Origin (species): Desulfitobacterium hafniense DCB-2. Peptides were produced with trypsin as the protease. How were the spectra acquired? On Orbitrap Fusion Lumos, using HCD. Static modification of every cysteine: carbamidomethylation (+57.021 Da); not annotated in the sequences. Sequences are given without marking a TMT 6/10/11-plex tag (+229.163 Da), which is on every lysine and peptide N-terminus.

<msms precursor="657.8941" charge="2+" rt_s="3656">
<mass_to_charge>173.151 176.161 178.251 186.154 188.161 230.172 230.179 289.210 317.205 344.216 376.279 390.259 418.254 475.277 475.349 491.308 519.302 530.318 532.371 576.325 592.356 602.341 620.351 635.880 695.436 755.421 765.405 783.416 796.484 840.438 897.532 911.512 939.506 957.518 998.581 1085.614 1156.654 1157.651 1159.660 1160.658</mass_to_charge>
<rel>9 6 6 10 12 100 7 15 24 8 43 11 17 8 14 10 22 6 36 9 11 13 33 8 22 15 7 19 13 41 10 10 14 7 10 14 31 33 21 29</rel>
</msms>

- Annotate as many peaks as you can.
  230.17 (whole tag), 289.21 (a(1)), 317.21 (b(1)), 376.28 (y(1)), 390.26 (a(2)), 418.25 (b(2)), 475.35 (y(2)), 491.31 (a(3)), 519.30 (b(3)), 532.37 (y(3)), 592.36 (a(4)), 602.34 (b(4)-H2O), 620.35 (b(4)), 695.44 (y(4)), 755.42 (a(5)), 765.41 (b(5)-H2O), 783.42 (b(5)), 796.48 (y(5)), 840.44 (b(6)), 897.53 (y(6)), 911.51 (a(7)), 939.51 (b(7)), 998.58 (y(7))

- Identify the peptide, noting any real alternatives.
  - STTTYGVK, 99%

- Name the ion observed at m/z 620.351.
  The peak at m/z 620.351 is the ion b(4), which here means the first 4 residues (STTT), charge 1+.

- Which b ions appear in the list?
  b1, b2, b3, b4, b5, b6 and b7.

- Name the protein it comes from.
  tRNA (guanine-N(1)-)-methyltransferase C-terminal domain-containing protein (Dhaf_3756, B8FRL2), residues 36 to 43.

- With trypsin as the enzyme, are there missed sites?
  Missed cleavages: none.